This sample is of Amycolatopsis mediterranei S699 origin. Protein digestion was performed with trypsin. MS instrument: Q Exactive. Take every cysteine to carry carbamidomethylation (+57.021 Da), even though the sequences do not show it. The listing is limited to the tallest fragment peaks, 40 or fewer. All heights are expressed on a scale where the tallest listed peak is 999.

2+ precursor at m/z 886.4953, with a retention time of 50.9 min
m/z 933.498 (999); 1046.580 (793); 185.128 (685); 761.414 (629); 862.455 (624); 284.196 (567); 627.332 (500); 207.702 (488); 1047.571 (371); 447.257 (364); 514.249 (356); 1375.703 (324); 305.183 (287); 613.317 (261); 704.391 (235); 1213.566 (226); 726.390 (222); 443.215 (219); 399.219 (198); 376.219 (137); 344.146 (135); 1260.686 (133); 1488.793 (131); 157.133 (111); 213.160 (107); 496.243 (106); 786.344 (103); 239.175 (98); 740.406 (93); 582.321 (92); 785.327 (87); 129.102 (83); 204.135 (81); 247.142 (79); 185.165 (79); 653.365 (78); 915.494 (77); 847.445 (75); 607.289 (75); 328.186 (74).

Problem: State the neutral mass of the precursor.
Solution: Subtract 1.00728 from the m/z and multiply the result by 2: 1770.976 Da.

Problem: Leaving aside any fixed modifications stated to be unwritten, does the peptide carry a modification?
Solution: None.

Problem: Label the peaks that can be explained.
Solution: 204.135 y2 +GK, 305.183 y3 +T, 376.219 y4 +A, 447.257 y5 +A, 704.391 y8 +GTV, 761.414 y9 +G, 862.455 y10 +T, 933.498 y11 +A, 1046.580 y12 +L, 1260.686 y14 +DV, 1375.703 y15 +D, 1488.793 y16 +L, 185.128 b2 +IA, 284.196 b3 +V, 627.332 b6 +LDD, 129.102 y1-H2O, 915.494 y11-H2O, 157.133 a2, 185.165 internal VL-CO, 213.160 internal VL, 328.186 internal VLD, 344.146 internal LDD, 443.215 internal VLDD

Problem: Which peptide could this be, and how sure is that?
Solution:
1) IAVLDDVLATGGTVAATGK | confident

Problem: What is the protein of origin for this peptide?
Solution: Adenine phosphoribosyltransferase (apt, A0A9R0P045), residues 116 to 134.

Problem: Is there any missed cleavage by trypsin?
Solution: Count: 0.

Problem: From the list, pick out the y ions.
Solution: y2, y3, y4, y5, y8, y9, y10, y11, y12, y14, y15 and y16.